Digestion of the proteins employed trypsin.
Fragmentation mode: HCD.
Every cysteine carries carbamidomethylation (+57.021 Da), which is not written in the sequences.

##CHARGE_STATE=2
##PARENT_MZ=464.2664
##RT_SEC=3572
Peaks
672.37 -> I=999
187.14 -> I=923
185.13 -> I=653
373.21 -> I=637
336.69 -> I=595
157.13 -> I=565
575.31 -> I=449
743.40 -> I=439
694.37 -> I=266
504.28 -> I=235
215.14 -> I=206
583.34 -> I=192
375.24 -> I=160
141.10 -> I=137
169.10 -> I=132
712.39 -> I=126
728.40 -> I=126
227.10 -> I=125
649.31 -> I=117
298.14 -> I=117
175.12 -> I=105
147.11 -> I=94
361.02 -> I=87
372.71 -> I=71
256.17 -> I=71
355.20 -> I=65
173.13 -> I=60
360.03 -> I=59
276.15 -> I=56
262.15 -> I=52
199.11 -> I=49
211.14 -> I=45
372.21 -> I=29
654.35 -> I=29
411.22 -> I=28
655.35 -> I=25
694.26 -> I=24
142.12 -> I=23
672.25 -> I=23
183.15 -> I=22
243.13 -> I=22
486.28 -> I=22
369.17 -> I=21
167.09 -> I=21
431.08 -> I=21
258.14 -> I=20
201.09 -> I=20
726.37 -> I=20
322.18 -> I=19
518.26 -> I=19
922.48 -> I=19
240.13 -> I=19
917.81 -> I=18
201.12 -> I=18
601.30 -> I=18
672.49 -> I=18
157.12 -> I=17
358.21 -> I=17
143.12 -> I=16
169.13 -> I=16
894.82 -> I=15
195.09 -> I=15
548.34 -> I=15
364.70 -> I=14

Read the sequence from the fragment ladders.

The precursor sits at m/z 464.2664 with charge 2+, so the neutral mass is 926.518 Da.

From the C-terminus, the y series, with water plus one proton (19.018) as its origin:
y1 175.12: +156.10 = R
y2 262.15: +87.03 = S
y3 375.24: +113.09 = L/I
y4 504.28: +129.04 = E
y5 575.31: +71.03 = A
y6 672.37: +97.06 = P
y7 743.40: +71.03 = A
Delta mass, final y ion to intact peptide (MH+): 184.13 = maybe A + L/I; order not shown

b series read N-terminus first; origin at a proton (1.007):
b2 185.13: +184.12 = maybe A + L/I; order not shown
b3 256.17: +71.04 = A

Combined: [184.12]APAELSR. These steps give only the mass of each gap. Any L could be I.

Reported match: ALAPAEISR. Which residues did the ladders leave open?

184.12: AL, 184.121 by calculation
Its calculated mass is 926.519 Da, and the precursor gives 926.518.

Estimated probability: 0.99
Fragment ions: 141.10 is internal-AP-CO; 157.13 is a2; 169.10 is internal-AP; 173.13 is internal-IS-CO; 175.12 is y1; 185.13 is b2; 201.09 is internal-AE; 201.12 is internal-IS; 215.14 is internal-EI-CO; 240.13 is internal-APA; 243.13 is internal-EI; 256.17 is b3; 262.15 is y2; 298.14 is internal-PAE; 336.69 is y6++; 358.21 is y3-NH3; 369.17 is internal-APAE; 372.21 is y7++; 375.24 is y3; 411.22 is internal-PAEI; 504.28 is y4; 575.31 is y5; 654.35 is y6-H2O; 672.37 is y6; 726.37 is y7-NH3; 743.40 is y7